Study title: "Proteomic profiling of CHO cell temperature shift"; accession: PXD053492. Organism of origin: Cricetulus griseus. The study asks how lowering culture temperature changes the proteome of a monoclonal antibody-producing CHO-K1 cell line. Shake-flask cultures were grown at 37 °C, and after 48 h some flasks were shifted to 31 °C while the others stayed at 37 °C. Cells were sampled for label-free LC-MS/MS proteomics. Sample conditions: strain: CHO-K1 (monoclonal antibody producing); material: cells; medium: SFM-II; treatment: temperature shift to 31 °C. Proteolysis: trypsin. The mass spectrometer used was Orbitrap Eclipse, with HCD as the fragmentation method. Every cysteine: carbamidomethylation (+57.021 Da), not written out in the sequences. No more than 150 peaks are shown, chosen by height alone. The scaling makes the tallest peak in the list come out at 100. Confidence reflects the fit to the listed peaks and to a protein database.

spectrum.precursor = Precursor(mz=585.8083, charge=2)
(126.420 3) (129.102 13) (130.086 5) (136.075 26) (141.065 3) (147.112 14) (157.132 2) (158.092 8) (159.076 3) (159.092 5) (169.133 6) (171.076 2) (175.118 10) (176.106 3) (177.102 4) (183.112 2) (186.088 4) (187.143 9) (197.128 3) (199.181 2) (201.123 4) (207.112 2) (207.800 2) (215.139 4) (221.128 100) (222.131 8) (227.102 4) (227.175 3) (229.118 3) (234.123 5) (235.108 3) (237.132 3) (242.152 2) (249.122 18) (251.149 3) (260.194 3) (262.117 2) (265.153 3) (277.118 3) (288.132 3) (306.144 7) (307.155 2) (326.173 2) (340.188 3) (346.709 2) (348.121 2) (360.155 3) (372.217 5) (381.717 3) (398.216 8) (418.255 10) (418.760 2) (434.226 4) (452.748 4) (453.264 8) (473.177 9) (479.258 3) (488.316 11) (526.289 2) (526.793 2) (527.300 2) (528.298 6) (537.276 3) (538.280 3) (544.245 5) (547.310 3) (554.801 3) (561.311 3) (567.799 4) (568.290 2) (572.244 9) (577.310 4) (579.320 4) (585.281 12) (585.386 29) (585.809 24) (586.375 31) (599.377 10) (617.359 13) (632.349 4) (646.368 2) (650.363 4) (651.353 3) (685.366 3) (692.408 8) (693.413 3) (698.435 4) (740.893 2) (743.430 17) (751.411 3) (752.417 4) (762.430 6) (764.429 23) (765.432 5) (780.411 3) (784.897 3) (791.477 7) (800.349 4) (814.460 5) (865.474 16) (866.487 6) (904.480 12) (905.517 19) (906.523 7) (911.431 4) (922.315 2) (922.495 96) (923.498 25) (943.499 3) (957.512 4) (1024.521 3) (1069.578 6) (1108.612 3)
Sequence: FTPHAELDLK, probability 90%
Formula: C54H83N13O16
Calculated monoisotopic mass: 1169.6081 Da
Mass error: -5.1 ppm
Share of listed intensity explained: 40%
Bond coverage: 5 of 9
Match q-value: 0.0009
Protein match: tRNA (adenine(37)-N6)-methyltransferase (Trmo, G3H7F5)
Position in protein: 336-345
Organism: Cricetulus griseus
Order taken from the database: F1-T2, P3-A5, L7-D8
Matched peaks:
* 147.112 = y1
* 260.194 = y2
* 488.316 = y4
* 617.359 = y5
* 922.495 = y8
* 249.122 = b2
* 911.431 = b8
* 1024.521 = b9
* 129.102 = y1-H2O
* 130.086 = y1-NH3
* 904.480 = y8-H2O
* 452.748 = y8-H2O^2+
* 221.128 = a2
* 577.310 = p-NH3^2+
* 585.809 = p^2+
* 222.131 = a2 iso1
* 923.498 = y8 iso1
Probable co-eluting peptide: IHFPLATYAPVISAEK (3+), giving b2 251.149, b3 398.216, y4 434.226, y5 547.310, y7 743.430, b8 943.499